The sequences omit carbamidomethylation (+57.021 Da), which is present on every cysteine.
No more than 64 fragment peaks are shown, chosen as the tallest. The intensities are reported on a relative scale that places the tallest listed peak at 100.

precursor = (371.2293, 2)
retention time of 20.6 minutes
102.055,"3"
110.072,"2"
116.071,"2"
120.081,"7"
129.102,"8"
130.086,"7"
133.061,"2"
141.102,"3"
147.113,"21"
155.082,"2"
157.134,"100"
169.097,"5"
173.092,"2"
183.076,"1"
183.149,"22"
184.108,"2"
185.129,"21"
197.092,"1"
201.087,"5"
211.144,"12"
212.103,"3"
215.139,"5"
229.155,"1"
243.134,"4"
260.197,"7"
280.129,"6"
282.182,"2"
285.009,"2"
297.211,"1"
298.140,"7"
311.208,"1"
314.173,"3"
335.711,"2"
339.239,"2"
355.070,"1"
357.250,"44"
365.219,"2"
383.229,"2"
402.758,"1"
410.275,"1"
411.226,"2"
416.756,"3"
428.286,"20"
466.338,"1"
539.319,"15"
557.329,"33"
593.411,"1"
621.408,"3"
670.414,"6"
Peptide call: ALEAPIK - 0.99
PTMs: none
Calculated monoisotopic mass: 740.4432 Da
Precursor error: +1.1 ppm
Matched intensity: 90%
Backbone bonds with an ion: 6 of 6
Protein: Nephrin (NPHS1, O60500)
Organism: Homo sapiens
Stretches of unproven order: none
Marked peaks:
102.055,"3" imm(E)
110.072,"2" n/a
116.071,"2" n/a
120.081,"7" n/a
129.102,"8" y1-H2O
130.086,"7" y1-NH3
133.061,"2" n/a
141.102,"3" int AP-CO
147.113,"21" y1
155.082,"2" n/a
157.134,"100" a2
169.097,"5" int AP
173.092,"2" int EA-CO
183.076,"1" int EA-H2O
183.149,"22" int PI-CO
184.108,"2" n/a
185.129,"21" b2
197.092,"1" n/a
201.087,"5" int EA
211.144,"12" int PI
212.103,"3" n/a
215.139,"5" int LE-CO
229.155,"1" n/a
243.134,"4" int LE
260.197,"7" y2
280.129,"6" int EAP-H2O
282.182,"2" int API
285.009,"2" n/a
297.211,"1" n/a
298.140,"7" int EAP
311.208,"1" n/a
314.173,"3" b3
335.711,"2" y6++
339.239,"2" y3-H2O
355.070,"1" n/a
357.250,"44" y3
365.219,"2" n/a
383.229,"2" n/a
402.758,"1" n/a
410.275,"1" y4-H2O
411.226,"2" int LEAP
416.756,"3" n/a
428.286,"20" y4
466.338,"1" n/a
539.319,"15" y5-H2O
557.329,"33" y5
593.411,"1" n/a
621.408,"3" n/a
670.414,"6" y6

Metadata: Digestion enzyme: trypsin. Instrument: Q Exactive HF (fragmentation by HCD).